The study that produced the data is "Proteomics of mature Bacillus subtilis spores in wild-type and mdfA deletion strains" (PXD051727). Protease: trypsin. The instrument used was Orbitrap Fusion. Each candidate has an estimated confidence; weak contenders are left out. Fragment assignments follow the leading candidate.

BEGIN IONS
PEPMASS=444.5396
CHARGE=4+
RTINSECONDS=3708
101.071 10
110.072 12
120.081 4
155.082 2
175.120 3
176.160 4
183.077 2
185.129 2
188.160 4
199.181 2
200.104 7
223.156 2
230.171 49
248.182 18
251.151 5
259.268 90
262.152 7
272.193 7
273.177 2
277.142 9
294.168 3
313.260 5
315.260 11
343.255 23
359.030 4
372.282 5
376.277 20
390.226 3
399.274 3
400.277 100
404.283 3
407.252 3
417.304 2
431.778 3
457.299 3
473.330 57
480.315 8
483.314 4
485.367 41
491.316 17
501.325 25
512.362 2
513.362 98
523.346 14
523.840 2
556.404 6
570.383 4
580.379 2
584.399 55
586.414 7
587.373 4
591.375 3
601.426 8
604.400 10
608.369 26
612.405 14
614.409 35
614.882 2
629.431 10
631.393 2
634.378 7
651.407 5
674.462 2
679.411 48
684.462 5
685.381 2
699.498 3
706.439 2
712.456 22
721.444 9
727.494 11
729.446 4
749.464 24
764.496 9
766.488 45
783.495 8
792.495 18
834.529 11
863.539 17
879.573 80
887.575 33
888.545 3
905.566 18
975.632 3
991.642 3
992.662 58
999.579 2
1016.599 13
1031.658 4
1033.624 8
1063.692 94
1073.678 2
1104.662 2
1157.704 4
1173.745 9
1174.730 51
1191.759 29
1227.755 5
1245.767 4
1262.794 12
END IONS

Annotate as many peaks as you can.
- y1, 376.277
- y2, 473.330
- y3, 629.431
- y4, 766.488
- y5, 879.573
- y6, 992.662
- y7, 1063.692
- y8, 1191.759
- y9, 1262.794
- b1, 343.255
- b2, 400.277
- b3, 513.362
- b4, 584.399
- b5, 712.456
- b6, 783.495
- y3-17, 612.405
- y4-17, 749.464
- y5-17^2, 431.778
- y6-17, 975.632
- y7-17^2, 523.840
- y8-17, 1174.730
- y9-17, 1245.767
- a1, 315.260
- a2, 372.282
- a3, 485.367
- a4, 556.404
- a5, 684.462
- int. IA, 185.129
- int. AQ, 200.104
- int. LH-28, 223.156
- int. LH, 251.151
- int. HR, 294.168
- int. LHR, 407.252
- imm(Q), 101.071
- imm(H), 110.072
- whole tag, 230.171

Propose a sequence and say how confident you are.
  [+229.1629]-LGIAQAILHRPK[+229.1629] (firm)

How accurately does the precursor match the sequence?
Calculated m/z 444.5410 implies an error of -3.0 ppm.

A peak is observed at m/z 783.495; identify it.
Identity of m/z 783.495: b6 - the first 6 residues (LGIAQA), charge 1+.

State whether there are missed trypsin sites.
None were missed.